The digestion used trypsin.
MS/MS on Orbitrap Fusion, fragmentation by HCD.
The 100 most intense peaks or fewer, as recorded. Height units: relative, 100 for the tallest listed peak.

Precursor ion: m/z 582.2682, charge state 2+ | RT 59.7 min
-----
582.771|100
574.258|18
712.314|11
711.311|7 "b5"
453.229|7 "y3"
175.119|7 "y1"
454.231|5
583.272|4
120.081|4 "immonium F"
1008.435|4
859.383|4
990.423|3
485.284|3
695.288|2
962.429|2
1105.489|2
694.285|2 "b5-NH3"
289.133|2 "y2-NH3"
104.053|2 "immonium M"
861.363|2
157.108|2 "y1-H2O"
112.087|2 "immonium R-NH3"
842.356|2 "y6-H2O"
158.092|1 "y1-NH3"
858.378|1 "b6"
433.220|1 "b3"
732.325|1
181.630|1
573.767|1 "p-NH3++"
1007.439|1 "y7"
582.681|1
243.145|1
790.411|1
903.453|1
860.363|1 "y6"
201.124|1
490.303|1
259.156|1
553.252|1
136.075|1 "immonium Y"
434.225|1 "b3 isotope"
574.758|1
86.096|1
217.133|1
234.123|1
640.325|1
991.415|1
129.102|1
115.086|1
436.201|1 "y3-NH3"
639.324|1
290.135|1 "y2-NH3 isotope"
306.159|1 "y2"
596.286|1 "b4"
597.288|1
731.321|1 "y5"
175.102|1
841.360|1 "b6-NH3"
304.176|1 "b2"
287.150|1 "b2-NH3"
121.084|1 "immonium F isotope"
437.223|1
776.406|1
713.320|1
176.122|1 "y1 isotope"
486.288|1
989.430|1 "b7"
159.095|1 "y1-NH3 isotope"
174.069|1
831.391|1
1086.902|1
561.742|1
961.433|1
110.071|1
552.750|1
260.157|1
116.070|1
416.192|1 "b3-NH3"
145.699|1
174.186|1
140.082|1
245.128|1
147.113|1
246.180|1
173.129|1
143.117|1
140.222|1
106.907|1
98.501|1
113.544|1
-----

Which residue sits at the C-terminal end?
Arginine (R).

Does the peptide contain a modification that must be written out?
No, none to report.

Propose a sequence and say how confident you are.
RFEYDFMR, probability 0.99

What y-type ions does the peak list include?
y1, y2, y3, y5, y6 and y7.

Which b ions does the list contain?
b2, b3, b4, b5, b6 and b7.

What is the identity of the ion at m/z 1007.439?
You are looking at y7 at m/z 1007.439, which corresponds to the last 7 residues (FEYDFMR), charge 1+.